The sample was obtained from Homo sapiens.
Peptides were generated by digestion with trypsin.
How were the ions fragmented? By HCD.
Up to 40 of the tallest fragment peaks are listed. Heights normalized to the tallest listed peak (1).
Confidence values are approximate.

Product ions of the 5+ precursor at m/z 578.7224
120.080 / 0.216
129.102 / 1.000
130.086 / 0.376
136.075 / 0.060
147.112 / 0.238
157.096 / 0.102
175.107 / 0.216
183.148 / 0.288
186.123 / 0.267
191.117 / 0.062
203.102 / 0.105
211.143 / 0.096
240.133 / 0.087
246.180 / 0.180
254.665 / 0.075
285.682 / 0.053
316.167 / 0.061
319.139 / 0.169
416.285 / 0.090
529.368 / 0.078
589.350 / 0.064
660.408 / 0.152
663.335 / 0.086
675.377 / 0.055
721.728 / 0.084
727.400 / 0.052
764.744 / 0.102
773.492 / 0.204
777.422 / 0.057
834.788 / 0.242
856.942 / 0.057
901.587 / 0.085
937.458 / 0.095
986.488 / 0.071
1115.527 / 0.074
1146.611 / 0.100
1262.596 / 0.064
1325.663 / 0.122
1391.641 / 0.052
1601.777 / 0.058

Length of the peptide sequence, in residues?
Residues: 27.

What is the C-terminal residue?
The residue is lysine (K).

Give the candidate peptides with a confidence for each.
TTGKPIEASIRGELSGDFEKLMLAVVK
Est. probability: 0.99
Alternative assignments: -

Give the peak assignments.
y1-H2O	129.10
y1-NH3	130.09
PI-CO internal	183.15
GK internal	186.12
y23+++	834.79
y1	147.11
a2	175.11
imm(F)	120.08
y7	773.49
y2	246.18
y6	660.41
b2	203.10
y21+++	764.74
y21++	1146.61
PI internal	211.14
y4	416.29
y8	901.59
y20+++	721.73
y5	529.37
b19-NH3++	986.49
y10++	589.35
MLA internal	316.17
b17++	856.94
y12++	675.38
b7	727.40

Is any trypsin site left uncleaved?
Number missed: 2, directly after R11 and K20.

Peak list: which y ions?
y1, y2, y4, y5, y6, y7, y8, y10, y12, y20, y21 and y23.

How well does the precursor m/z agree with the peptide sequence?
The theoretical value, m/z 578.7209, yields a relative error of +2.6 ppm.

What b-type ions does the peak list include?
b2, b7 and b17.